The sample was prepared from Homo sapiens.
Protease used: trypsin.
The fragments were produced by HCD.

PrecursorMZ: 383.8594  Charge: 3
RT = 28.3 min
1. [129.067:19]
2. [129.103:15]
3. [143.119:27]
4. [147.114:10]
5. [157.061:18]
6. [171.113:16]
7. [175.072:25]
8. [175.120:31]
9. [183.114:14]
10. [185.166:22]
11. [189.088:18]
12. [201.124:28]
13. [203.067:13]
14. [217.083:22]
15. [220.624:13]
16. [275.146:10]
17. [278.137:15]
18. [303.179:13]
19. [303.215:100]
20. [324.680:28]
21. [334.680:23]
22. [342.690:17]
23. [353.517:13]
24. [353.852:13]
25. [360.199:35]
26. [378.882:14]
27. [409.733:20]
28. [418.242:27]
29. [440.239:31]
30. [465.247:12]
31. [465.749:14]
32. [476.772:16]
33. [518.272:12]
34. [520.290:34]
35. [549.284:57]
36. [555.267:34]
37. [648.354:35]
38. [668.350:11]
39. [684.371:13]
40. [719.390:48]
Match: N[+0.9840]SEVAVMDKR (prob. 0.99)
PTMs: deamidation on N1
Elemental formula: C46H80N14O18S
Monoisotopic mass: 1148.5496 Da
Precursor error: +5.9 ppm
Intensity explained: 57%
Bonds covered: 8 of 9
Organism: Homo sapiens
Order not shown by the fragments: N1-S2
Assignments:
1. [129.067:19] = unknown
2. [129.103:15] = unknown
3. [143.119:27] = int(VA-CO)
4. [147.114:10] = unknown
5. [157.061:18] = unknown
6. [171.113:16] = int(VA)
7. [175.072:25] = a2+
8. [175.120:31] = y1+
9. [183.114:14] = unknown
10. [185.166:22] = unknown
11. [189.088:18] = int(SE-CO)
12. [201.124:28] = unknown
13. [203.067:13] = b2+
14. [217.083:22] = int(SE)
15. [220.624:13] = unknown
16. [275.146:10] = y4++
17. [278.137:15] = unknown
18. [303.179:13] = unknown
19. [303.215:100] = y2+
20. [324.680:28] = y5++
21. [334.680:23] = unknown
22. [342.690:17] = unknown
23. [353.517:13] = unknown
24. [353.852:13] = unknown
25. [360.199:35] = y6++
26. [378.882:14] = unknown
27. [409.733:20] = y7++
28. [418.242:27] = y3+
29. [440.239:31] = unknown
30. [465.247:12] = y8-H2O++
31. [465.749:14] = y8-H2O++ M+1
32. [476.772:16] = unknown
33. [518.272:12] = unknown
34. [520.290:34] = unknown
35. [549.284:57] = y4+
36. [555.267:34] = unknown
37. [648.354:35] = y5+
38. [668.350:11] = unknown
39. [684.371:13] = unknown
40. [719.390:48] = y6+